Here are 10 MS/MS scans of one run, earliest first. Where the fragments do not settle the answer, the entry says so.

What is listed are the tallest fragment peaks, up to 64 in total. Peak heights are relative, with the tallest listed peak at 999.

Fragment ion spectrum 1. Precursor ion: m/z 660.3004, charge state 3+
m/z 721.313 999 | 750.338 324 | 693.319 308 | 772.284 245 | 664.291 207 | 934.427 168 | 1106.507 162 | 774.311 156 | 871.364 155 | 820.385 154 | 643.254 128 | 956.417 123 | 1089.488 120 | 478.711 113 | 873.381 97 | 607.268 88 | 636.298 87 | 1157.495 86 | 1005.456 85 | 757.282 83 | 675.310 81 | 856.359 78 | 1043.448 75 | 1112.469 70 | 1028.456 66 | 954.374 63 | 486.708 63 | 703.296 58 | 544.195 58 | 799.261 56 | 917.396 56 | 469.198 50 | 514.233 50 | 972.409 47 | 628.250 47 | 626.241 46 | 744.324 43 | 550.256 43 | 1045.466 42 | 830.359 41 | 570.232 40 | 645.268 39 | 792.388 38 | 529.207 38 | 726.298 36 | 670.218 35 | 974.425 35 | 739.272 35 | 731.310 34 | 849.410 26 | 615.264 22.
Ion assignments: 750.338 -> y9 | 693.319 -> y8 | 772.284 -> b7 | 871.364 -> b8 | 643.254 -> b6 | 636.298 -> y7 | 675.310 -> y8-H2O | 1043.448 -> b10 | 1112.469 -> b11-H2O | 972.409 -> b9 | 529.207 -> b5 | 849.410 -> y10
Likeliest peptide: M(ox)VGE(-h2o)NNEVTASVGGGSSGNSK
P(correct): 75%
Not ruled out: M(ox)VGENNE(-h2o)VTASVGGGSSGNSK (confidence 5%)
Localization is not certain.

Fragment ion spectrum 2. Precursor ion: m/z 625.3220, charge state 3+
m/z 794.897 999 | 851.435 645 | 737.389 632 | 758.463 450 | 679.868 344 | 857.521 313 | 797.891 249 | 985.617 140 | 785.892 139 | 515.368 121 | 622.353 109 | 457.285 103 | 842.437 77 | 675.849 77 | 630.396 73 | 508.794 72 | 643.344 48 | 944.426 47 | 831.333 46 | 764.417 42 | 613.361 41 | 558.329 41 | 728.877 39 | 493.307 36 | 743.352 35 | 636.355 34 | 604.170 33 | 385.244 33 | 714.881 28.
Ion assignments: 794.897 -> y14 2+ | 851.435 -> y15 2+ | 737.389 -> y13 2+ | 758.463 -> y7 | 679.868 -> y12 2+ | 857.521 -> y8 | 985.617 -> y9 | 785.892 -> y14-H2O 2+ | 515.368 -> y4 | 622.353 -> y11 2+ | 842.437 -> y15-H2O 2+ | 630.396 -> y5 | 613.361 -> y5-NH3 | 728.877 -> y13-NH3 2+ | 493.307 -> y9 2+
Likeliest peptide: ATLDN(deam)DEEKVGADIVKR
P(correct): 99%
PTMs: deamidation on N5 | Formula: C78H132N22O31 | Mass error: +0.7 ppm | Taxon: Arabidopsis thaliana

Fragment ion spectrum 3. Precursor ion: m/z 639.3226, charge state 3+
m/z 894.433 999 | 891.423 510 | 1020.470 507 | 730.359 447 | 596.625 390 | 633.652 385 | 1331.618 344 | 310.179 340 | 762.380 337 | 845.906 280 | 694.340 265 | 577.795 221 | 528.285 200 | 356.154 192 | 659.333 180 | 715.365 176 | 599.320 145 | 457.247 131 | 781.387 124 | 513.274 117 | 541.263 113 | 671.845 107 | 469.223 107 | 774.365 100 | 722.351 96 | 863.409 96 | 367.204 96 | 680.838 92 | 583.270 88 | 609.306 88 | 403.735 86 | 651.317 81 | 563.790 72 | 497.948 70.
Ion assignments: 894.433 -> y14 2+ | 891.423 -> y7 | 1020.470 -> y8 | 730.359 -> b12 2+ | 596.625 -> y14 3+ | 633.652 -> parent-NH3 3+ | 310.179 -> y2 | 762.380 -> y6 | 845.906 -> y13 2+ | 577.795 -> b9 2+ | 528.285 -> y4 | 659.333 -> b10 2+ | 599.320 -> y5 | 457.247 -> y3 | 781.387 -> y12 2+ | 513.274 -> b8 2+ | 541.263 -> b4
Likeliest peptide: KPEE(cam)INKEEYAAFYK
P(correct): 35%
Not ruled out: KPEEINK(cam)EEYAAFYK (confidence 35%)
Localization is not certain.

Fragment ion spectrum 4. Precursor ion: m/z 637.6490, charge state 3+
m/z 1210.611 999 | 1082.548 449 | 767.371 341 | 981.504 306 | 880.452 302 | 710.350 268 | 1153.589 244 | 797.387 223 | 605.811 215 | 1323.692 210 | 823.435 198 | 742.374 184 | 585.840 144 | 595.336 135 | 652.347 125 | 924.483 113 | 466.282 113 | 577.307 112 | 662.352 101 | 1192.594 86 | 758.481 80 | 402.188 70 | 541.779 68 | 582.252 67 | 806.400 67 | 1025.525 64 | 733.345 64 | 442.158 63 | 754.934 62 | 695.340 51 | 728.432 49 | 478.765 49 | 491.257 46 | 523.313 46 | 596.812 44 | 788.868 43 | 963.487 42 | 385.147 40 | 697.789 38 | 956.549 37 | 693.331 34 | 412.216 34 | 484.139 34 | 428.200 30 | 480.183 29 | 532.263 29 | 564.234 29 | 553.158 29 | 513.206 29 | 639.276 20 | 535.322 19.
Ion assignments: 1210.611 -> y10 | 1082.548 -> y8 | 767.371 -> y5 | 981.504 -> y7 | 880.452 -> y6 | 1153.589 -> y9 | 797.387 -> y13-H2O 2+ | 605.811 -> y10 2+ | 1323.692 -> y11 | 742.374 -> y12 2+ | 652.347 -> y4 | 466.282 -> y3 | 577.307 -> y9 2+ | 662.352 -> y11 2+ | 1192.594 -> y10-H2O | 541.779 -> y8 2+ | 806.400 -> y13 2+ | 491.257 -> y7 2+ | 596.812 -> y10-H2O 2+ | 963.487 -> y7-H2O
Likeliest peptide: GELQC(cam)IGATTLDE(cam)YRK
P(correct): 35%
Not ruled out: GELQC(cam)IGATTIDE(cam)YRK (confidence 35%)
Leucine and isoleucine cannot be told apart here.

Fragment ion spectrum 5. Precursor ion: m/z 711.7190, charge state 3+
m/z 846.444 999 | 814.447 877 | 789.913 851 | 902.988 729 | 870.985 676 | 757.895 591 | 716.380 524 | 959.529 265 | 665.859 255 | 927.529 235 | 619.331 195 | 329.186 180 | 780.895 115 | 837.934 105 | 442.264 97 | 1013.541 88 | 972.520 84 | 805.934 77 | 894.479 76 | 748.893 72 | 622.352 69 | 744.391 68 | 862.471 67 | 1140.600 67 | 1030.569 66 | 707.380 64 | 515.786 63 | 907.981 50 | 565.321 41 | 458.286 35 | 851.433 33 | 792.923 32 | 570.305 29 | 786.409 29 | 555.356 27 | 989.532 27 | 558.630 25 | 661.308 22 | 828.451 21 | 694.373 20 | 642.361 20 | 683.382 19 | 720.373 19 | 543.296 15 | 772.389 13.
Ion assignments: 846.444 -> y16 2+ | 789.913 -> y15 2+ | 902.988 -> y17 2+ | 959.529 -> y18 2+ | 329.186 -> b3 | 780.895 -> y15-H2O 2+ | 837.934 -> y16-NH3 2+ | 442.264 -> b4 | 972.520 -> y10-NH3 | 894.479 -> y17-NH3 2+ | 555.356 -> b5 | 989.532 -> y10 | 828.451 -> y8-NH3 | 642.361 -> y6-NH3
Likeliest peptide: NTLLIM(cam)TSNVGSSVIEKGGR
P(correct): 35%

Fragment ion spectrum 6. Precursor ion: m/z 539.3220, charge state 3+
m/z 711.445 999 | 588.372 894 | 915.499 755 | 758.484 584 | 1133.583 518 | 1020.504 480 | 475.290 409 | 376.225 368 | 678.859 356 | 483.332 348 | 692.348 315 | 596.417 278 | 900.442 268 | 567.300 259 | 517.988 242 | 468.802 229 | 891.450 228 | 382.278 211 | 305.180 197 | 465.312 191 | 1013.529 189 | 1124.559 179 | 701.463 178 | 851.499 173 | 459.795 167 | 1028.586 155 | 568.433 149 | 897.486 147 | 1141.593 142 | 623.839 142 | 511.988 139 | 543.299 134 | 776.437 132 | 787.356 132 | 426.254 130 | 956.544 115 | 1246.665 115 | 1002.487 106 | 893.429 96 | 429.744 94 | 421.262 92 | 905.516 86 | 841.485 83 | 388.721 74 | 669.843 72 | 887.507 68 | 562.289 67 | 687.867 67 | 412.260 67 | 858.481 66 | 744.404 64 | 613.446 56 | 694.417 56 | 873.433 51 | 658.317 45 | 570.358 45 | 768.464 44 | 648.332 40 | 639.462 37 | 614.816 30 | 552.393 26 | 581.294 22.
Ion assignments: 588.372 -> y6 | 915.499 -> b8 | 758.484 -> y8 | 475.290 -> y5 | 376.225 -> y4 | 305.180 -> y3 | 701.463 -> y7 | 1028.586 -> b9 | 897.486 -> b8-H2O | 429.744 -> b7 2+ | 887.507 -> a8 | 858.481 -> b7 | 570.358 -> y6-H2O
Likeliest peptide: K(cam)VITLDMGLLVAGTK
P(correct): 15%
Not ruled out: KVITLDM(cam)GLLVAGTK (confidence 10%); KVITLD(cam)MGLLVAGTK (confidence 10%)
Localization is not certain.

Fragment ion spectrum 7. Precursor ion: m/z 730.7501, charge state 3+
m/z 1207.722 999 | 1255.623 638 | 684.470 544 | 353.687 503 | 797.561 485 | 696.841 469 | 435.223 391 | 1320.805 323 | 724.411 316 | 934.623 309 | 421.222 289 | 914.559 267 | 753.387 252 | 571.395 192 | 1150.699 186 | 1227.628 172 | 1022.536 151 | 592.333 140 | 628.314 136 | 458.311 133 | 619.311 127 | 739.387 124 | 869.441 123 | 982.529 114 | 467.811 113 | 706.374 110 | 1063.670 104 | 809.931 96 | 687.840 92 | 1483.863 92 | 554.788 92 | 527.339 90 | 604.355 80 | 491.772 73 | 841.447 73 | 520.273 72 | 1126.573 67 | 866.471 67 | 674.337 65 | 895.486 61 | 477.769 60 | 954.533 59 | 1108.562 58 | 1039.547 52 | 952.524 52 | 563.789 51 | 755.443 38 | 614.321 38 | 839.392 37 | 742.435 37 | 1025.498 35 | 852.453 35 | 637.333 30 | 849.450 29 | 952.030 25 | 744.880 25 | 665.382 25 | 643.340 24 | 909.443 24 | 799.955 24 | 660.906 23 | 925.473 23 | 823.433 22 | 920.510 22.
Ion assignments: no ion series assigned
Likeliest peptide: no reliable match

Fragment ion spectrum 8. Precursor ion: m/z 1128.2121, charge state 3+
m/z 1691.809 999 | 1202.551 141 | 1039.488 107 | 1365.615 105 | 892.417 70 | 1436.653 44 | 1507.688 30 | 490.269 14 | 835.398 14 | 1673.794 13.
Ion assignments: 1691.809 -> b15 | 1507.688 -> b13 | 1673.794 -> b15-H2O
Likeliest peptide: SNFGLLYPYGHEELAIC(cam)EDIDQVRGVMEK
P(correct): 60%
Not ruled out: ALAAYYFGSEEAMIRLDMSEFMERHTVSK (confidence 10%)
More than one sequence is compatible with the scan.

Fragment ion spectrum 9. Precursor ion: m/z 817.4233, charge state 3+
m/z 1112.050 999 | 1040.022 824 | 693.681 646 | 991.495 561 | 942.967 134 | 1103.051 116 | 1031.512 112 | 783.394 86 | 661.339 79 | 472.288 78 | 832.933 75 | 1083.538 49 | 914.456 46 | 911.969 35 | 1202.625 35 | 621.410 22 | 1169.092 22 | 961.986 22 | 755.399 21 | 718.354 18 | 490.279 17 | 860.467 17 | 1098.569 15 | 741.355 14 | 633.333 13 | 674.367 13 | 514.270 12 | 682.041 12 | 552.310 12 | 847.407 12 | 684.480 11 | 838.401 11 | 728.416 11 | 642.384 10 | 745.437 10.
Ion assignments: 1112.050 -> y21 2+ | 1040.022 -> y19 2+ | 991.495 -> y18 2+ | 942.967 -> y17 2+ | 1103.051 -> y21-H2O 2+ | 1031.512 -> y19-NH3 2+ | 783.394 -> y14 2+ | 832.933 -> y15 2+ | 1083.538 -> y20 2+ | 914.456 -> y16 2+ | 514.270 -> int. PPGYV | 552.310 -> y10 2+ | 728.416 -> y6-NH3 | 745.437 -> y6
Likeliest peptide: LIGSPPGYVGFEEGGMLTEAIRR at M+1
P(correct): 90%
PTMs: none | Formula: C109H173N29O33S

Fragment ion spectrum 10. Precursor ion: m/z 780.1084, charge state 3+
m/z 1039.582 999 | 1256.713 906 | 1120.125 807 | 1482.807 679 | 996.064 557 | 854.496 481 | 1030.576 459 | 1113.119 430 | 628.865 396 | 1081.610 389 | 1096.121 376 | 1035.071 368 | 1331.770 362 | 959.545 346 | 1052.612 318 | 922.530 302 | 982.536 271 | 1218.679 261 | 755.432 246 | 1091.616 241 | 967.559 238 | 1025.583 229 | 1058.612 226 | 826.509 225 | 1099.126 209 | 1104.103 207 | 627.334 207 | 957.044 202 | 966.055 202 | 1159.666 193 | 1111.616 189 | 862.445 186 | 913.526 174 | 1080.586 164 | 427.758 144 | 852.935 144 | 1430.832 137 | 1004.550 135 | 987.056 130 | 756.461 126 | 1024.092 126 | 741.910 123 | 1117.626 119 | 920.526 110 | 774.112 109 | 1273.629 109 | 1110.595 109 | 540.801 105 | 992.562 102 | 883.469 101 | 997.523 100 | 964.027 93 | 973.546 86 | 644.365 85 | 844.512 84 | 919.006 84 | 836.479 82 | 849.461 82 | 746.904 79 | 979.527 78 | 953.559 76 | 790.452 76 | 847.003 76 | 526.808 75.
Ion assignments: 1039.582 -> b18 2+ | 1256.713 -> y11 | 1482.807 -> y13 | 1030.576 -> b18-H2O 2+ | 628.865 -> y11 2+ | 1081.610 -> b9 | 1096.121 -> b19 2+ | 959.545 -> y8 | 1058.612 -> y9 | 826.509 -> y7-H2O | 1159.666 -> y10 | 862.445 -> b15 2+ | 756.461 -> b6 | 741.910 -> y13 2+ | 774.112 -> parent-NH3 3+ | 844.512 -> y7 | 919.006 -> b16 2+ | 953.559 -> y17 2+
Likeliest peptide: RFQPVKVPEPTVDETIQILK at M+1
P(correct): 90%
PTMs: none | Formula: C107H177N27O31 | Taxon: Arabidopsis thaliana

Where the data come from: organism=Arabidopsis thaliana. Conditions of this sample: material: rosette leaf, StrepTactin affinity eluate. Digestion of the proteins employed trypsin. MS used: Q Exactive.